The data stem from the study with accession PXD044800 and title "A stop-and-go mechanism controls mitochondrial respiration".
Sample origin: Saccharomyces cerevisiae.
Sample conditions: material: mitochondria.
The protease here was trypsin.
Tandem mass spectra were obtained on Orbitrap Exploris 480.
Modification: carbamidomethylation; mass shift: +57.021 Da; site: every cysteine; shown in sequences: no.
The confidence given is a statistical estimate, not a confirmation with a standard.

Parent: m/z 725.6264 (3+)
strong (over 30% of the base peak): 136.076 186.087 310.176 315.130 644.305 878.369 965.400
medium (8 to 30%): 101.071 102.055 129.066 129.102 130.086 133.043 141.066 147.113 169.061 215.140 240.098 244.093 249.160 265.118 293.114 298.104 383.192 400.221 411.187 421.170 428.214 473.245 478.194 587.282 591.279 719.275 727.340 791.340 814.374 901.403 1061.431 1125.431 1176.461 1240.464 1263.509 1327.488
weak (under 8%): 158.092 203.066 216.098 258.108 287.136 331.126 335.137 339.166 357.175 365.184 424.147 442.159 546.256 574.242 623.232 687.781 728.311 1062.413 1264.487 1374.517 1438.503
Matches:
* ANEIYEQSDCSSM(ox)GNYYK, probability 99%
PTMs: oxidation on M13; Elemental formula: C90H131N23O36S2; Mass error: +0.2 ppm; Share of listed intensity explained: 84%; Bond coverage: 15 of 17; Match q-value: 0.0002; Protein match: Mitochondrial metalloendopeptidase OMA1 (OMA1, P36163); Location: 323-340; Species: Saccharomyces cerevisiae; Residues the ladder does not order: A1-N2, E6-Q7
Fragment ions: immonium Q 101.071 | immonium E 102.055 | y1-18 129.102 | y1-17 130.086 | immonium C(cam) 133.043 | immonium Y 136.076 | y1 147.113 | a2 158.092 | b2-17 169.061 | b2 186.087 | internal SD 203.066 | internal QS 216.098 | internal EQ-18 240.098 | internal NE 244.093 | internal EQ 258.108 | internal YE-28 265.118 | a3 287.136 | internal YE 293.114 | b3-17 298.104 | y2 310.176 | b3 315.130 | internal QSD 331.126 | internal GNY 335.137 | internal NEI-18 339.166 | internal NEI 357.175 | a4 400.221 | b4-17 411.187 | internal YEQ 421.170 | b4 428.214 | y3 473.245 | y4 587.282 | b5 591.279 | y5 644.305 | y12-18(2+) 719.275 | y6-64 727.340 | y6 791.340 | y7-64 814.374 | y7 878.369 | y8-64 901.403 | y8 965.400 | y9-64 1061.431 | y9 1125.431 | y10-64 1176.461 | y10 1240.464 | y11 1327.488